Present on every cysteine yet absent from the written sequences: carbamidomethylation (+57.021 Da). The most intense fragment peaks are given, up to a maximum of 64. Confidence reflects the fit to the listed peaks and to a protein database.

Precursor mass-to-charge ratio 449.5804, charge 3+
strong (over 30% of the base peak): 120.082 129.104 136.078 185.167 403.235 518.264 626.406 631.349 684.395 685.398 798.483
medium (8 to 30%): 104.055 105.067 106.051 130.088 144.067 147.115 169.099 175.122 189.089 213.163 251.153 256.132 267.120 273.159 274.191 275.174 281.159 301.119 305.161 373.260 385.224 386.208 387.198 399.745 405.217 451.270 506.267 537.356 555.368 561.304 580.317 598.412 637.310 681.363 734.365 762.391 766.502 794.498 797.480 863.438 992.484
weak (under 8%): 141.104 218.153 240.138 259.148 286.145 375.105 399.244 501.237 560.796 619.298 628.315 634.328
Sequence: RVVISAPASGDM(ox)K, 0.90
Modified residues: oxidation on M12
Formula: C56H99N17O19S
Calculated mass: 1345.7024 Da
Error: +12.6 ppm
Matched intensity: 26%
Source protein: Glyceraldehyde-3-phosphate dehydrogenase (gap, A0A2R7ZY66)
Protein positions: 116-128
Protein's organism: Carnobacterium divergens
Fragment ions: {"129.104": "y1-18", "626.406": "b6", "120.082": "b2-17^2+", "794.498": "b8", "147.115": "y1", "992.484": "y10", "598.412": "a6", "104.055": "Imm-M", "130.088": "y1-17", "766.502": "a8", "537.356": "b5-18", "555.368": "b5"}

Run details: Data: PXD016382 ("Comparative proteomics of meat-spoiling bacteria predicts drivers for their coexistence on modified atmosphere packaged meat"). Experimental condition: material: bacterial cells; medium: meat simulation medium; time: exponential growth phase. The protease used was trypsin. Spectra were recorded on Q Exactive HF-X using HCD fragmentation.